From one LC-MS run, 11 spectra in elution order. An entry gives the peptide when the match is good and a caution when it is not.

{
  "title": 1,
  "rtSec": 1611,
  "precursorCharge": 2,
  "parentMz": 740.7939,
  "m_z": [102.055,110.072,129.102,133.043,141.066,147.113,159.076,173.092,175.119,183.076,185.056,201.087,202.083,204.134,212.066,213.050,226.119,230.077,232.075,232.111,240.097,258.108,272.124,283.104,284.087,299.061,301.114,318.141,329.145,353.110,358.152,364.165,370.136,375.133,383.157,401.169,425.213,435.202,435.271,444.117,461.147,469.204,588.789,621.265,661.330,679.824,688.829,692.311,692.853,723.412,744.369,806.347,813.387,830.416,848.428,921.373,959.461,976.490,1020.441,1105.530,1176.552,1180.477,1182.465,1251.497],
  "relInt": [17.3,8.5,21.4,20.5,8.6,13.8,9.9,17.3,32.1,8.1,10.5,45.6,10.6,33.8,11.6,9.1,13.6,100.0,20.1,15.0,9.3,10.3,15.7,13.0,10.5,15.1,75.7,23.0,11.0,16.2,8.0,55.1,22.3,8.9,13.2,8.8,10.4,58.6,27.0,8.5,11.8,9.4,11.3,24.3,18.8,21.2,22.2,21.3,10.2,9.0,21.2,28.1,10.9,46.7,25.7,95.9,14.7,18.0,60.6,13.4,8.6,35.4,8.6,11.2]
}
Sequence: DNAC(+57.02)VDNAE(+57.02)AC(+57.02)GK
Chance of being right: 75%
Could also be: nothing close
Measured neutral mass: 1479.573 Da
Fragment matches: [(147.113, "y1"), (204.134, "y2"), (364.165, "y3"), (435.202, "y4"), (621.265, "y5"), (806.347, "y7"), (921.373, "y8"), (1020.441, "y9"), (1180.477, "y10"), (230.077, "b2"), (301.114, "b3"), (461.147, "b4"), (129.102, "y1-H2O"), (212.066, "b2-H2O"), (213.050, "b2-NH3"), (283.104, "b3-H2O"), (284.087, "b3-NH3"), (444.117, "b4-NH3"), (202.083, "a2"), (232.075, "int. AC(+57.02)"), (240.097, "int. AE(+57.02)-H2O"), (258.108, "int. AE(+57.02)"), (329.145, "int. VDN"), (375.133, "int. C(+57.02)VD"), (133.043, "imm. C(cam)")]

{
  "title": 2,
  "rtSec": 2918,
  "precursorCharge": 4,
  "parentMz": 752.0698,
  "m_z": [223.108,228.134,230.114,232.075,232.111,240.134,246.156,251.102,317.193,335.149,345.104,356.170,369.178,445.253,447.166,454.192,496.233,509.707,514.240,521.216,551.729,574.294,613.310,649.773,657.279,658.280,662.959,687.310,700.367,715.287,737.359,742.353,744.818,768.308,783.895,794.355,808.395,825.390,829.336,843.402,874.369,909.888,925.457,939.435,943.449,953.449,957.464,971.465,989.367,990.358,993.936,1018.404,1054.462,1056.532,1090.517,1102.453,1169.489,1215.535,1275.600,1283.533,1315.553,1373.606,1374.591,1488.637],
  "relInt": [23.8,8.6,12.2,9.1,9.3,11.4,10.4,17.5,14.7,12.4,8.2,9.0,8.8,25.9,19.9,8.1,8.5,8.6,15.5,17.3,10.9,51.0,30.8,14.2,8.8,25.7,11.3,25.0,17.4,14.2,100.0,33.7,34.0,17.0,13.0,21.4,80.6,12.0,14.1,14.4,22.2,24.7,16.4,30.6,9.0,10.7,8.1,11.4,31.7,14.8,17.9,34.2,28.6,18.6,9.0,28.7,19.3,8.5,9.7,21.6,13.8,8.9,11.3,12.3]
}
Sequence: YSPTHSGC(+57.02)QPAAC(+57.02)VDGTILC(+57.02)NGHGEC(+57.02)R selected as M+1
Chance of being right: 99%
Could also be: nothing close
Explained intensity: 37% | Measured neutral mass: 3004.250 Da (M+1 peak) | Residues the ladder does not order: Y1-S2, P3-Q9, P10-A11, G16-T17, G24-E25, C26-R27
Fragment matches: [(335.149, "y2"), (521.216, "y4"), (658.280, "y5"), (715.287, "y6"), (829.336, "y7"), (989.367, "y8"), (1102.453, "y9"), (551.729, "y9++"), (1215.535, "y10"), (1373.606, "y12"), (687.310, "y12++"), (1488.637, "y13"), (744.818, "y13++"), (794.355, "y14++"), (874.369, "y15++"), (909.888, "y16++"), (993.936, "y18++"), (662.959, "y18+++"), (251.102, "b2"), (1018.404, "b9"), (509.707, "b9++"), (447.166, "y3-NH3"), (223.108, "a2"), (240.134, "int. PAA")]

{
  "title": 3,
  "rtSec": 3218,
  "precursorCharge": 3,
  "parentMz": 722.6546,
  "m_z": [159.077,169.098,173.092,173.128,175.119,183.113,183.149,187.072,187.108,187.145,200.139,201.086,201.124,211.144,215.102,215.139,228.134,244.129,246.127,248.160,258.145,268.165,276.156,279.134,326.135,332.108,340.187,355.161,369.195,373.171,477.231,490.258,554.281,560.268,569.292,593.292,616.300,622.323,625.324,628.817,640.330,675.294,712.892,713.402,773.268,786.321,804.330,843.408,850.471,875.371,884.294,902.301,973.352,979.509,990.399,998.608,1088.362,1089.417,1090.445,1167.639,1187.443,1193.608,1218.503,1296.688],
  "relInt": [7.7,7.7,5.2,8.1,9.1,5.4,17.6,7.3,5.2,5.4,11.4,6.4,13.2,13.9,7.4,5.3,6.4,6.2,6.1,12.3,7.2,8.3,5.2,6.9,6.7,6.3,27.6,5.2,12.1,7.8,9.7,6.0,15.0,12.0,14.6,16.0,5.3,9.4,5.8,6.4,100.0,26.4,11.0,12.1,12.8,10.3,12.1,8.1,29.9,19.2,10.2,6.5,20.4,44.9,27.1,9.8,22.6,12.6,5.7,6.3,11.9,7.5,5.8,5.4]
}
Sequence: KDEPVAPIEVDAEDT(+79.97)NDTK
Chance of being right: 98%
Could also be: nothing close
Explained intensity: 68% | Measured neutral mass: 2164.942 Da | Residues the ladder does not order: K1-D2, P4-V5, V10-D11, A12-E13, D14-T15, N16-D17, T18-K19
Fragment matches: [(248.160, "y2"), (477.231, "y4"), (773.268, "y6"), (973.352, "y8"), (1187.443, "y10"), (244.129, "b2"), (373.171, "b3"), (569.292, "b5"), (640.330, "b6"), (369.195, "b7++"), (850.471, "b8"), (979.509, "b9"), (490.258, "b9++"), (1193.608, "b11"), (173.092, "y3-H2O++"), (560.268, "y5-H3PO4"), (675.294, "y6-H3PO4"), (804.330, "y7-H3PO4"), (875.371, "y8-H3PO4"), (990.399, "y9-H3PO4"), (1218.503, "y11-H3PO4"), (355.161, "b3-H2O"), (622.323, "b6-H2O"), (159.077, "int. DA-CO"), (169.098, "int. AP"), (183.149, "int. PI-CO"), (187.072, "int. DA"), (187.108, "int. VD-CO"), (201.086, "int. AE"), (211.144, "int. PI"), (215.102, "int. VD"), (268.165, "int. PVA"), (340.187, "int. PIE"), (554.281, "int. PIEVD")]

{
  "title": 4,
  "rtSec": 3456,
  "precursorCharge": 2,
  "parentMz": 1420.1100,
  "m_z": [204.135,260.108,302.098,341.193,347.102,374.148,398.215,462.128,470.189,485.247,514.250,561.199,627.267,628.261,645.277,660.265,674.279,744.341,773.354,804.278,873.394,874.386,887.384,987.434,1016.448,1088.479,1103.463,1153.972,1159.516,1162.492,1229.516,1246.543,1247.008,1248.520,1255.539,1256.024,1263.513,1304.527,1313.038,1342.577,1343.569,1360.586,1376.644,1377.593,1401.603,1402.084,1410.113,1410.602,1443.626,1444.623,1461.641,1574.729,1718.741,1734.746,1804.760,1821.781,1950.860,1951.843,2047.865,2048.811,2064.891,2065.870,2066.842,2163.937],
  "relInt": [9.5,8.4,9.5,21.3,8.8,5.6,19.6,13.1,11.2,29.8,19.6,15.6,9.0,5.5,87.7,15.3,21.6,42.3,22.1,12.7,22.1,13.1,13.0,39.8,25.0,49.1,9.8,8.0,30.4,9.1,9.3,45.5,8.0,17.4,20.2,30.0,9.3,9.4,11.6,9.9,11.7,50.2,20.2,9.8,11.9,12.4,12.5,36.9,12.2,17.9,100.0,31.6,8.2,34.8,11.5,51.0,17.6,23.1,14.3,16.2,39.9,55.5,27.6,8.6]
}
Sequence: VIDGEC(+57.02)VNESC(+57.02)ITNSATNEVC(+57.02)SGHGK selected as M+2
Chance of being right: 99%
Could also be: nothing close
Explained intensity: 79% | Measured neutral mass: 2838.205 Da (M+2 peak) | Residues the ladder does not order: V1-I2, G4-E5, G25-K26
Fragment matches: [(204.135, "y2"), (341.193, "y3"), (398.215, "y4"), (485.247, "y5"), (645.277, "y6"), (744.341, "y7"), (873.394, "y8"), (987.434, "y9"), (1088.479, "y10"), (1159.516, "y11"), (1246.543, "y12"), (1360.586, "y13"), (1461.641, "y14"), (1574.729, "y15"), (1734.746, "y16"), (1821.781, "y17"), (1950.860, "y18"), (2064.891, "y19"), (2163.937, "y20"), (1162.492, "y21++"), (1255.539, "y23++"), (1313.038, "y24++"), (514.250, "b5"), (674.279, "b6"), (773.354, "b7"), (887.384, "b8"), (1016.448, "b9"), (1103.463, "b10"), (1263.513, "b11"), (627.267, "y6-H2O"), (628.261, "y6-NH3"), (1229.516, "y12-NH3"), (1342.577, "y13-H2O"), (1343.569, "y13-NH3"), (1443.626, "y14-H2O"), (1444.623, "y14-NH3"), (1804.760, "y17-NH3"), (2047.865, "y19-NH3"), (1153.972, "y21-NH3++"), (1247.008, "y23-NH3++"), (1304.527, "y24-NH3++"), (1410.113, "p-H2O++"), (1410.602, "p-NH3++"), (260.108, "int. C(+57.02)V"), (302.098, "int. DGE"), (347.102, "int. GEC(+57.02)"), (374.148, "int. C(+57.02)VN"), (462.128, "int. DGEC(+57.02)")]

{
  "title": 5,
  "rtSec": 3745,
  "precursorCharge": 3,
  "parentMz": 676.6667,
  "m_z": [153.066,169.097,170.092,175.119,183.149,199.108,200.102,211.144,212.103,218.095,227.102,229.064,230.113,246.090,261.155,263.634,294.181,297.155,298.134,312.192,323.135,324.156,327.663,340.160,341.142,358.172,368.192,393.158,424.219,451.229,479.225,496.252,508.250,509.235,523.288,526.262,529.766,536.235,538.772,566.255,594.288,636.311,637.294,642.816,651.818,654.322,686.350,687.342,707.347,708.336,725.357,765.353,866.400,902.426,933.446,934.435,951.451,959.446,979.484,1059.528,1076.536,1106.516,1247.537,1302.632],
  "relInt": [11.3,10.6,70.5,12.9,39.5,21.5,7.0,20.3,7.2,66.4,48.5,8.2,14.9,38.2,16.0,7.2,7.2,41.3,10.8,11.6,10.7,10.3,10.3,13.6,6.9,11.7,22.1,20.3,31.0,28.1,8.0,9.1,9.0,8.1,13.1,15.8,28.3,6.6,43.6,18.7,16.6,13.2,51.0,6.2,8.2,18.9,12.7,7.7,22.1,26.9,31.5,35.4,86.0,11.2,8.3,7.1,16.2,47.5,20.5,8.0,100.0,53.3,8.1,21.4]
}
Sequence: QTQPAQAPEPLTQADFER selected as M+1
Chance of being right: 99%
Could also be: nothing close
Explained intensity: 66% | Measured neutral mass: 2026.978 Da (M+1 peak) | Residues the ladder does not order: Q1-T2, P4-A5, P8-E9, F16-E17
Fragment matches: [(175.119, "y1"), (451.229, "y3"), (566.255, "y4"), (637.294, "y5"), (765.353, "y6"), (866.400, "y7"), (979.484, "y8"), (1076.536, "y9"), (538.772, "y9++"), (1302.632, "y11"), (651.818, "y11++"), (687.342, "y12++"), (230.113, "b2"), (358.172, "b3"), (526.262, "b5"), (654.322, "b6"), (725.357, "b7"), (951.451, "b9"), (529.766, "y9-H2O++"), (594.288, "y10-H2O++"), (642.816, "y11-H2O++"), (212.103, "b2-H2O"), (340.160, "b3-H2O"), (341.142, "b3-NH3"), (508.250, "b5-H2O"), (509.235, "b5-NH3"), (636.311, "b6-H2O"), (707.347, "b7-H2O"), (708.336, "b7-NH3"), (933.446, "b9-H2O"), (169.097, "int. PA"), (183.149, "int. PL-CO"), (199.108, "int. PE-CO"), (200.102, "int. AQ"), (211.144, "int. PL"), (227.102, "int. PE"), (294.181, "int. PLT-H2O"), (297.155, "int. QPA"), (312.192, "int. PLT"), (324.156, "int. PEP"), (368.192, "int. PAQA")]

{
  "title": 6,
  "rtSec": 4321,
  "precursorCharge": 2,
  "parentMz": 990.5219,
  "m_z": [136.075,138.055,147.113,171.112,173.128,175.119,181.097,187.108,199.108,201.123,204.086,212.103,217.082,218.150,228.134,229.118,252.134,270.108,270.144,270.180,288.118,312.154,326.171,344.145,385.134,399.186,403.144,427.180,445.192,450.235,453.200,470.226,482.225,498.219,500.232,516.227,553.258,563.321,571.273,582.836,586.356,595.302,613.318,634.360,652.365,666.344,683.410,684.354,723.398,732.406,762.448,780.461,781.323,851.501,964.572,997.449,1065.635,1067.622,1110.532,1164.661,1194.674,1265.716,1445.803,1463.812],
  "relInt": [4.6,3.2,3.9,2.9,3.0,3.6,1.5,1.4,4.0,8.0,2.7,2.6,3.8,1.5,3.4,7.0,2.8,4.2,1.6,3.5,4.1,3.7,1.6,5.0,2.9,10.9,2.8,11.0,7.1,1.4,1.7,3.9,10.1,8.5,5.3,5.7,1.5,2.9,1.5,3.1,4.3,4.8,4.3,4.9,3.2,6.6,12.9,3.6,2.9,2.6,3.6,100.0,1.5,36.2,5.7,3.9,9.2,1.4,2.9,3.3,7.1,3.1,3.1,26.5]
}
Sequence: DLDTAPTAETIAPPPSALAK selected as M+1
Chance of being right: 99%
Could also be: nothing close
Explained intensity: 79% | Measured neutral mass: 1979.029 Da (M+1 peak) | Residues the ladder does not order: D1-L2, P6-T7, P15-L18
Fragment matches: [(147.113, "y1"), (218.150, "y2"), (586.356, "y6"), (683.410, "y7"), (780.461, "y8"), (851.501, "y9"), (964.572, "y10"), (1065.635, "y11"), (1194.674, "y12"), (1265.716, "y13"), (1463.812, "y15"), (732.406, "y15++"), (229.118, "b2"), (344.145, "b3"), (445.192, "b4"), (516.227, "b5"), (762.448, "y8-H2O"), (1445.803, "y15-H2O"), (723.398, "y15-H2O++"), (427.180, "b4-H2O"), (498.219, "b5-H2O"), (997.449, "b10-H2O"), (1110.532, "b11-H2O"), (201.123, "a2"), (171.112, "int. PT-CO"), (181.097, "int. PT-H2O"), (199.108, "int. PT"), (217.082, "int. DT"), (252.134, "int. TAP-H2O"), (270.108, "int. DTA-H2O"), (270.144, "int. TAP"), (288.118, "int. DTA"), (399.186, "int. PTAE"), (450.235, "int. PPPSA"), (500.232, "int. PTAET"), (563.321, "int. PPPSAL"), (613.318, "int. PTAETI")]

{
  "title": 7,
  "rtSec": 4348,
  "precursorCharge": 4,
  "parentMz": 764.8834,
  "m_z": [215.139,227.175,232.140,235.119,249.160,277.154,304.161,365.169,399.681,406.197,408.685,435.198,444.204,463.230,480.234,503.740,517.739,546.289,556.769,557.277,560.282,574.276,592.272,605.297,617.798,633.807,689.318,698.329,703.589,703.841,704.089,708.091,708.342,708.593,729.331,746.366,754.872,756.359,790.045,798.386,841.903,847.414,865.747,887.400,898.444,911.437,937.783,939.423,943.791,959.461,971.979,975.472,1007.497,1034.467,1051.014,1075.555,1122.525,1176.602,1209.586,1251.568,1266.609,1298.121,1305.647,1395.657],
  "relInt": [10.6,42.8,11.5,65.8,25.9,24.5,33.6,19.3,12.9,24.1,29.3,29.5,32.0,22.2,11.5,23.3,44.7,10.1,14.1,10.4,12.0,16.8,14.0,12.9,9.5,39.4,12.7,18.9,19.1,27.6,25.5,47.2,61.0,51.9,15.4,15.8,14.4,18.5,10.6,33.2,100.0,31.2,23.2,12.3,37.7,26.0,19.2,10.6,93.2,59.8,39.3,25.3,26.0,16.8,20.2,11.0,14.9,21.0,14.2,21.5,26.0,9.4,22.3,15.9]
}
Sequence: IIPHLDEHSAFISSIEGPHQTAEIEER selected as M+1
Chance of being right: 99%
Could also be: nothing close
Explained intensity: 61% | Measured neutral mass: 3055.504 Da (M+1 peak) | Residues the ladder does not order: L5-H8, A22-E23, I24-E25, E26-R27
Fragment matches: [(304.161, "y2"), (546.289, "y4"), (746.366, "y6"), (847.414, "y7"), (975.472, "y8"), (556.769, "y9++"), (1209.586, "y10"), (605.297, "y10++"), (1266.609, "y11"), (633.807, "y11++"), (1395.657, "y12"), (698.329, "y12++"), (754.872, "y13++"), (798.386, "y14++"), (841.903, "y15++"), (898.444, "y16++"), (971.979, "y17++"), (1007.497, "y18++"), (1051.014, "y19++"), (1298.121, "y23++"), (865.747, "y23+++"), (911.437, "y24+++"), (943.791, "y25+++"), (708.091, "y25++++"), (227.175, "b2"), (689.318, "y12-H2O++"), (235.119, "int. PH"), (463.230, "int. PHLD"), (592.272, "int. PHLDE"), (729.331, "int. PHLDEH"), (708.342, "y25++++ iso1"), (708.593, "y25++++ iso2")]

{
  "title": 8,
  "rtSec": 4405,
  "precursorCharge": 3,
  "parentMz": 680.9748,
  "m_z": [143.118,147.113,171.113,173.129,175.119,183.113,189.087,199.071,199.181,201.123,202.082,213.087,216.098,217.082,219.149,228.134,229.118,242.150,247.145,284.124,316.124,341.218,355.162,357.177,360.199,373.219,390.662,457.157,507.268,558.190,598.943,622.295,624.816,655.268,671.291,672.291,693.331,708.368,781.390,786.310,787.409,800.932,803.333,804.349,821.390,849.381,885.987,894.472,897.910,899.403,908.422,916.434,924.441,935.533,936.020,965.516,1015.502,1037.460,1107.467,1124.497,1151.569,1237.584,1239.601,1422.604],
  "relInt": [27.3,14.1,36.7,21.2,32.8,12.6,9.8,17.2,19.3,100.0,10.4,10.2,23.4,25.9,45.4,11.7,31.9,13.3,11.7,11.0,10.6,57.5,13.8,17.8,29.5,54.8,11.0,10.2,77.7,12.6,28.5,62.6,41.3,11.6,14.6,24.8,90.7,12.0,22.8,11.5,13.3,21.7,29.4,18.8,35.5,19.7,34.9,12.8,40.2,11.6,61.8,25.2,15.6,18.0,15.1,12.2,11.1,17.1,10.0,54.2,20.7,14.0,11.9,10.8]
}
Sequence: DLQSNNMLSESQADFGQR selected as M+1
Chance of being right: 99%
Could also be: nothing close
Explained intensity: 50% | Measured neutral mass: 2039.903 Da (M+1 peak) | Residues the ladder does not order: D1-L2, S4-N6, G16-Q17
Fragment matches: [(175.119, "y1"), (360.199, "y3"), (507.268, "y4"), (622.295, "y5"), (693.331, "y6"), (821.390, "y7"), (908.422, "y8"), (1037.460, "y9"), (1124.497, "y10"), (1237.584, "y11"), (229.118, "b2"), (357.177, "b3"), (672.291, "b6"), (803.333, "b7"), (1107.467, "y10-NH3"), (655.268, "b6-NH3"), (786.310, "b7-NH3"), (201.123, "a2"), (189.087, "int. SE-CO"), (199.071, "int. SE-H2O"), (202.082, "int. SN"), (216.098, "int. QS"), (217.082, "int. SE"), (242.150, "int. LQ"), (316.124, "int. SNN")]

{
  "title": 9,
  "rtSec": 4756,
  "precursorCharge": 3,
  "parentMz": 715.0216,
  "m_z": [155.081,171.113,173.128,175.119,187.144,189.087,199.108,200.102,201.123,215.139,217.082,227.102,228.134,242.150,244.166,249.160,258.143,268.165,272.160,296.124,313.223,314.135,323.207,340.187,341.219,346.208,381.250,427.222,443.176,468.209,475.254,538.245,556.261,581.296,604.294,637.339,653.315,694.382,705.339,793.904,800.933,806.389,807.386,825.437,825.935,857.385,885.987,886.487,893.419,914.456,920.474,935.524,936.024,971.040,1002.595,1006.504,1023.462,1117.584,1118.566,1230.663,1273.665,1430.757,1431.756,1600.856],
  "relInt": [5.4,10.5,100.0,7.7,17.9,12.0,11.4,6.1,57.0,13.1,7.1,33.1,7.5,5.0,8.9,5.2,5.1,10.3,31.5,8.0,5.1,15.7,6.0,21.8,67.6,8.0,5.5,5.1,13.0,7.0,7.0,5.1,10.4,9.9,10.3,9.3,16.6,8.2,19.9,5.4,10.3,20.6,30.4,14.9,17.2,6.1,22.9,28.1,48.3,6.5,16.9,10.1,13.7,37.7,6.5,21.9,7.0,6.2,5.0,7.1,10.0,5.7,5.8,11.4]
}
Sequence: DTPELPTDPGLLSTTEEAQK selected as M+1
Chance of being right: 99%
Could also be: nothing close
Explained intensity: 35% | Measured neutral mass: 2142.043 Da (M+1 peak) | Residues the ladder does not order: D1-T2, T7-D8, P9-G10, A18-K20
Fragment matches: [(346.208, "y3"), (475.254, "y4"), (604.294, "y5"), (705.339, "y6"), (806.389, "y7"), (893.419, "y8"), (1006.504, "y9"), (1273.665, "y12"), (637.339, "y12++"), (793.904, "y15++"), (217.082, "b2"), (314.135, "b3"), (443.176, "b4"), (556.261, "b5"), (653.315, "b6"), (1023.462, "b10"), (258.143, "y2-NH3"), (296.124, "b3-H2O"), (538.245, "b5-H2O"), (189.087, "a2"), (268.165, "int. PGL"), (340.187, "int. PEL"), (381.250, "int. PGLL"), (427.222, "int. LPTD"), (468.209, "int. PTDPG"), (581.296, "int. PTDPGL"), (807.386, "y7 iso1")]

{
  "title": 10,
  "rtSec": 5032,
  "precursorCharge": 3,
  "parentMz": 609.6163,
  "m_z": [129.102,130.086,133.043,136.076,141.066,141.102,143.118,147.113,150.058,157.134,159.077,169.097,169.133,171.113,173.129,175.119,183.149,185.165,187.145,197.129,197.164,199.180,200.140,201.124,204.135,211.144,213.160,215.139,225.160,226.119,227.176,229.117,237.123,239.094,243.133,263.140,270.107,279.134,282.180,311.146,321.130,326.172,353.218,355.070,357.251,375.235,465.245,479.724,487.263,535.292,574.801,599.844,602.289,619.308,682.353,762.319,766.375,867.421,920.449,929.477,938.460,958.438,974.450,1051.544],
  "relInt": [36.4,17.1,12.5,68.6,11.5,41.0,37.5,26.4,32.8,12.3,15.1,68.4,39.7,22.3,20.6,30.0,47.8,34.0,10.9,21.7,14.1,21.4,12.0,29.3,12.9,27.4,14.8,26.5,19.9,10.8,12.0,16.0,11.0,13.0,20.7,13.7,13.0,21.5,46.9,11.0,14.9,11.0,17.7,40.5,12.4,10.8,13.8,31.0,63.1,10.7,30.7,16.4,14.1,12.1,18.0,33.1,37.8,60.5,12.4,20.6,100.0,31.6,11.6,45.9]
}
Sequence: EGTFFDGIPVC(+57.02)DPTNR selected as M+2
Chance of being right: 85%
Could also be: nothing close
Explained intensity: 15% | Measured neutral mass: 1825.827 Da (M+2 peak) | Residues the ladder does not order: E1-I8, P9-V10, P13-N15
Fragment matches: [(175.119, "y1"), (487.263, "y4"), (602.289, "y5"), (762.319, "y6"), (958.438, "y8"), (479.724, "y8++"), (270.107, "b3-H2O"), (159.077, "a2"), (133.043, "imm. C(cam)")]

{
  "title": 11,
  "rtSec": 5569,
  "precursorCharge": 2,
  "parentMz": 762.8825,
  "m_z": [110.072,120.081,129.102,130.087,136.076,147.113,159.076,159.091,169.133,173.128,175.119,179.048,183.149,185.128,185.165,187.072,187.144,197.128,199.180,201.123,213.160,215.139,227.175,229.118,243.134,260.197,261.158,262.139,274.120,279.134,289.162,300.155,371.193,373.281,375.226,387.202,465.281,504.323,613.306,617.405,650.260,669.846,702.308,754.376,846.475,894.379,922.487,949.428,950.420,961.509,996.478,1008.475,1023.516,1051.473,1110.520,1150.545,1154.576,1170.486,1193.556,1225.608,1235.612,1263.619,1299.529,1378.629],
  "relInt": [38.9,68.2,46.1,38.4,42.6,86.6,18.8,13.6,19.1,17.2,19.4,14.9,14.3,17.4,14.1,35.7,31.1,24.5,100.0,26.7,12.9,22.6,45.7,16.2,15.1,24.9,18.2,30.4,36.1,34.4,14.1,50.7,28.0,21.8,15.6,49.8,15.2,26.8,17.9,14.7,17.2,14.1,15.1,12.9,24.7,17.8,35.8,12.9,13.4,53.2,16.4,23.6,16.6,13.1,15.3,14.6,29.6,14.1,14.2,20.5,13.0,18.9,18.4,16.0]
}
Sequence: DALAMTPIDTVLDK + a sodium ion in place of a proton (+21.982 Da) (site open)
Chance of being right: 90%
Could also be: nothing close
Measured neutral mass: 1523.750 Da
Fragment matches: [(147.113, "y1"), (262.139, "y2"), (375.226, "y3"), (922.487, "y8"), (1023.516, "y9"), (1154.576, "y10"), (1225.608, "y11"), (613.306, "y11++"), (669.846, "y12++"), (187.072, "b2"), (300.155, "b3"), (371.193, "b4"), (950.420, "b9"), (1051.473, "b10"), (1150.545, "b11"), (1263.619, "b12"), (1378.629, "b13"), (129.102, "y1-H2O"), (130.087, "y1-NH3"), (159.076, "a2"), (754.376, "p-NH3++"), (387.202, "int. ALAM")]

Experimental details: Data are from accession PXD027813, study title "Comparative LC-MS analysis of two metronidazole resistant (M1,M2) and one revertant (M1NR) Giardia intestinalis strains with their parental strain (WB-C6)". The specimen is from Giardia lamblia ATCC 50803. Sample details: material: trophozoite cells; medium: TYI-S-33; strain: WB-C6; genotype: parental, metronidazole sensitive. The proteins were cleaved with trypsin. For these measurements the instrument was Q Exactive Plus and fragmentation was done by HCD.